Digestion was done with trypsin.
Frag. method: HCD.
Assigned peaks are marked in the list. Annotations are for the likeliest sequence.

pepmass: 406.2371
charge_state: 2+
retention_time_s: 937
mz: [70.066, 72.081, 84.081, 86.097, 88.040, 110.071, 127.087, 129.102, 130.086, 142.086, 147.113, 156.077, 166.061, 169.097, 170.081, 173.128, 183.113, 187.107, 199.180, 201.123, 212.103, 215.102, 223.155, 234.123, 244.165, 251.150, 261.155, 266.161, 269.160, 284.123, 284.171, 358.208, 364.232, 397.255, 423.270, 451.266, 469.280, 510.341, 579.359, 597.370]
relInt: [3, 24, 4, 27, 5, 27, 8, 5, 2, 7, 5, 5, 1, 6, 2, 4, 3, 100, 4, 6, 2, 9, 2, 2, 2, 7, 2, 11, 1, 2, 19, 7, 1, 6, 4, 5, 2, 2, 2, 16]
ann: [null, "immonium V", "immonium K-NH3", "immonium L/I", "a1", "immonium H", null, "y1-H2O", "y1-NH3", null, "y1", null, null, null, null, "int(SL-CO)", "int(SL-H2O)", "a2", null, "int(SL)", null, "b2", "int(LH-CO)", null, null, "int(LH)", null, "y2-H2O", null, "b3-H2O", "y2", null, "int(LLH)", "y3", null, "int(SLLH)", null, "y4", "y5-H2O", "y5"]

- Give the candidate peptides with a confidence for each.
  DVSLLHK, 0.99

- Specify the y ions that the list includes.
  y1, y2, y3, y4 and y5.

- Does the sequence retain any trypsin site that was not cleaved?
  No.

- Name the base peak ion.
  The identity of the m/z 187.107 peak is a2: the first 2 residues (DV), charge 1+, minus CO.